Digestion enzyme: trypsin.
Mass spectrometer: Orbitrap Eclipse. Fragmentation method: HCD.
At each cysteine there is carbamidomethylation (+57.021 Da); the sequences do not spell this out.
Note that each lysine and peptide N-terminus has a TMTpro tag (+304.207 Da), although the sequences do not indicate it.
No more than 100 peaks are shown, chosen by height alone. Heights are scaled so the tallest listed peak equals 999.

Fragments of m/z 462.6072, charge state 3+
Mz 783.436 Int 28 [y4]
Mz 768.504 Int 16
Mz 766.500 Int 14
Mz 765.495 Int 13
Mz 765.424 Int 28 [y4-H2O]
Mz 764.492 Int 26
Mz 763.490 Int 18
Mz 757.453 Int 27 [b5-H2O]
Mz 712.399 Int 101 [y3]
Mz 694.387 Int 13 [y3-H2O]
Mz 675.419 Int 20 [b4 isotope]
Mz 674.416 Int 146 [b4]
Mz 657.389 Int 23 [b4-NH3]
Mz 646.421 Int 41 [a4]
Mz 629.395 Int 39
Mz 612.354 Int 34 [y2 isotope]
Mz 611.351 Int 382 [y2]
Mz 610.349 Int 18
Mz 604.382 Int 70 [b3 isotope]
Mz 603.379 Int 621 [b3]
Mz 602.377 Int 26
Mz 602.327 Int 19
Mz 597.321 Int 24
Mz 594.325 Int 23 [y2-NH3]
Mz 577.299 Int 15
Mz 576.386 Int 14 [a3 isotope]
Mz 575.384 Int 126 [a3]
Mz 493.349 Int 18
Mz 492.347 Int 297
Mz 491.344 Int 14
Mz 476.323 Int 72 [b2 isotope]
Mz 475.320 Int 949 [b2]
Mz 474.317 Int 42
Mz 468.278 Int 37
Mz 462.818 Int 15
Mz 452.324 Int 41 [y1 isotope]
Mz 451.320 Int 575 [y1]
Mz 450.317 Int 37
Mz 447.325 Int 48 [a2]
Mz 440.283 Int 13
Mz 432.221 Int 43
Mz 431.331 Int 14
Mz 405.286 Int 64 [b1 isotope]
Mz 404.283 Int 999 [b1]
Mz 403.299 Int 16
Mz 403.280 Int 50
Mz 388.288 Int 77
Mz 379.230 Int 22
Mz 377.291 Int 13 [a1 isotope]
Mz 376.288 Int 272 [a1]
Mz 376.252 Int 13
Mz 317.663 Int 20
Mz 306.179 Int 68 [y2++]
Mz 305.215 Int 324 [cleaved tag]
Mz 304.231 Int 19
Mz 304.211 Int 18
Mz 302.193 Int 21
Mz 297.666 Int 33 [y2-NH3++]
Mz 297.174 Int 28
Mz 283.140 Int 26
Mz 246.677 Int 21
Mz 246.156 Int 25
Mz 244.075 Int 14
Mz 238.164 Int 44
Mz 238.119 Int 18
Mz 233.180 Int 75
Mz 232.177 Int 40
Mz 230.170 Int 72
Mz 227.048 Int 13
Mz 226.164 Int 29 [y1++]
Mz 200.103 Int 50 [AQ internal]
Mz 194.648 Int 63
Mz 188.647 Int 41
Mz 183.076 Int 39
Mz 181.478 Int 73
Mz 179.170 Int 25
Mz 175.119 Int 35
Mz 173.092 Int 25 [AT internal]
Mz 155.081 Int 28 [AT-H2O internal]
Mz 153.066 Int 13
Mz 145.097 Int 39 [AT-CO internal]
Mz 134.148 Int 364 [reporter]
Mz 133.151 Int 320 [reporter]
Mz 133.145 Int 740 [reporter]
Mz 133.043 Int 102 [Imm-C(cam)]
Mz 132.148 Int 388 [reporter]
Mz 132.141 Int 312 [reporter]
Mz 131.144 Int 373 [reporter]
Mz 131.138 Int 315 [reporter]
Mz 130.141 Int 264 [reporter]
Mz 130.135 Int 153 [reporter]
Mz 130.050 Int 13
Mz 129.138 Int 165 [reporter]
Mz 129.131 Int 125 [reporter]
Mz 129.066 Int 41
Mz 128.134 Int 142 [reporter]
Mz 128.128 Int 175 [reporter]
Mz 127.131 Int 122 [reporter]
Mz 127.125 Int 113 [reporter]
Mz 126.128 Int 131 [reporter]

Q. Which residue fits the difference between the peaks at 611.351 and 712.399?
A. The residue mass of threonine (T) is 101.048, which matches the gap of 101.048.

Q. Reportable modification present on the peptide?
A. Nope.

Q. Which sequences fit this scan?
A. VAQATCK
Estimated probability: 99%
Not ruled out: n/a

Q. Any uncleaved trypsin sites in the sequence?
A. Missed sites: 0.

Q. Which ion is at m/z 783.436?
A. The peak at m/z 783.436 comes from y4, that is, the last 4 residues (ATCK), charge 1+.

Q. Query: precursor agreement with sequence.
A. That is an error of +0.3 ppm, since the calculated m/z is 462.6071.